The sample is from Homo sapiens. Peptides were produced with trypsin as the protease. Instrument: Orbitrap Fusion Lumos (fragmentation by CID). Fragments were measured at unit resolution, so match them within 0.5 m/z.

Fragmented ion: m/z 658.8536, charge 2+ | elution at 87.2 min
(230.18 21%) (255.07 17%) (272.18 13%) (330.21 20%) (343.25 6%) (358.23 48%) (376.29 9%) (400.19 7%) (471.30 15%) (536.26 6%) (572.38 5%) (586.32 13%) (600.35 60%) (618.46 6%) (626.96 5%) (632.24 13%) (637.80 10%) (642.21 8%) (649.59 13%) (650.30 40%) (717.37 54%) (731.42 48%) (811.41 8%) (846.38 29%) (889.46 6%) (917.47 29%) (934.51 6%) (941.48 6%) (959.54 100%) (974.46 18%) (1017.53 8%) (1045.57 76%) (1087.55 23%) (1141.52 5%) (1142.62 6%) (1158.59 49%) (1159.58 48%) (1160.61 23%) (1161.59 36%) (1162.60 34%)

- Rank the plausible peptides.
  [+229.1629]-QLEMWQPR, probability 0.99

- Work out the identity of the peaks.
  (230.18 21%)[n/a] (255.07 17%)[y2-NH3+] (272.18 13%)[y2+] (330.21 20%)[a1+] (343.25 6%)[n/a] (358.23 48%)[b1+] (376.29 9%)[n/a] (400.19 7%)[y3+] (471.30 15%)[b2+] (536.26 6%)[n/a] (572.38 5%)[a3+] (586.32 13%)[y4+] (600.35 60%)[b3+] (618.46 6%)[n/a] (626.96 5%)[n/a] (632.24 13%)[n/a] (637.80 10%)[n/a] (642.21 8%)[n/a] (649.59 13%)[n/a] (650.30 40%)[prec-H2O++] (717.37 54%)[y5+] (731.42 48%)[b4+] (811.41 8%)[n/a] (846.38 29%)[y6+] (889.46 6%)[a5+] (917.47 29%)[b5+] (934.51 6%)[n/a] (941.48 6%)[y7-H2O+] (959.54 100%)[y7+] (974.46 18%)[n/a] (1017.53 8%)[a6+] (1045.57 76%)[b6+] (1087.55 23%)[n/a] (1141.52 5%)[n/a] (1142.62 6%)[b7+] (1158.59 49%)[n/a] (1159.58 48%)[n/a] (1160.61 23%)[n/a] (1161.59 36%)[n/a] (1162.60 34%)[n/a]

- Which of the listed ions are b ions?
  b1, b2, b3, b4, b5, b6 and b7.

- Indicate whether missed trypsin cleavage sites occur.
  There are none.